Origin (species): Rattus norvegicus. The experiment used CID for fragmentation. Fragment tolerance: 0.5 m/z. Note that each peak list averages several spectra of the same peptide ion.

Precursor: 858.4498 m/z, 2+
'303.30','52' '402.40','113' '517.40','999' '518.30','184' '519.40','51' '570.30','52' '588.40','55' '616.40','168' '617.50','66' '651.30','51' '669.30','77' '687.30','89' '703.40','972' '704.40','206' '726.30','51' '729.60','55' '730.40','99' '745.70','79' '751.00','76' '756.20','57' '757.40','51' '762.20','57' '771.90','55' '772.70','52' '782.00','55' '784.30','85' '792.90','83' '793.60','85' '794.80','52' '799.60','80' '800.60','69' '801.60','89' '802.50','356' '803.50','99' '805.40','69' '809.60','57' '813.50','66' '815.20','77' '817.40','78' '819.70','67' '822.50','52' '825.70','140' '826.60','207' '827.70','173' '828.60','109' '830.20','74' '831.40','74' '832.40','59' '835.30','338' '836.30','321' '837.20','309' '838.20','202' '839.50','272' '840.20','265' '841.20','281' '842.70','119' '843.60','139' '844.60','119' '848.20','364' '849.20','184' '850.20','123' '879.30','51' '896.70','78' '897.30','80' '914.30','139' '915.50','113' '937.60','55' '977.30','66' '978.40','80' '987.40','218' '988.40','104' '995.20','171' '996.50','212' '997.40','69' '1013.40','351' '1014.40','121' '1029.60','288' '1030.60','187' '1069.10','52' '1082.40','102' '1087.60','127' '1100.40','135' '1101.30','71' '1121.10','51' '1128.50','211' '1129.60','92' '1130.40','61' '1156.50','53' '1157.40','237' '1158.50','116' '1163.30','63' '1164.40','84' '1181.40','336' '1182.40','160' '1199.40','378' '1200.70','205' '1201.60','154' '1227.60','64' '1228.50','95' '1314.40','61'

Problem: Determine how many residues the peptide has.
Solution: The peptide is 17 residues long.

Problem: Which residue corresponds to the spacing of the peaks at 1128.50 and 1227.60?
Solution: That is a gap of 99.10, so it matches valine (V) (residue mass 99.07).

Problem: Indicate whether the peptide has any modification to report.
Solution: No, none to report.

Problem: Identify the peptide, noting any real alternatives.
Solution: SSAAGDVVNLVSVDVQR
ID confidence: secure, 99%

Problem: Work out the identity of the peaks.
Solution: 303.30 -> y2; 402.40 -> y3; 517.40 -> y4; 518.30 -> y4+i; 570.30 -> b7-H2O; 588.40 -> b7; 616.40 -> y5; 617.50 -> y5+i; 669.30 -> b8-H2O; 687.30 -> b8; 703.40 -> y6; 704.40 -> y6+i; 802.50 -> y7; 803.50 -> y7+i; 815.20 -> y16(2+); 914.30 -> b10; 996.50 -> b11-NH3; 997.40 -> b11-NH3+i; 1013.40 -> b11; 1014.40 -> b11+i; 1029.60 -> y9; 1030.60 -> y9+i; 1100.40 -> b12; 1101.30 -> b12+i; 1128.50 -> y10; 1129.60 -> y10+i; 1199.40 -> b13; 1227.60 -> y11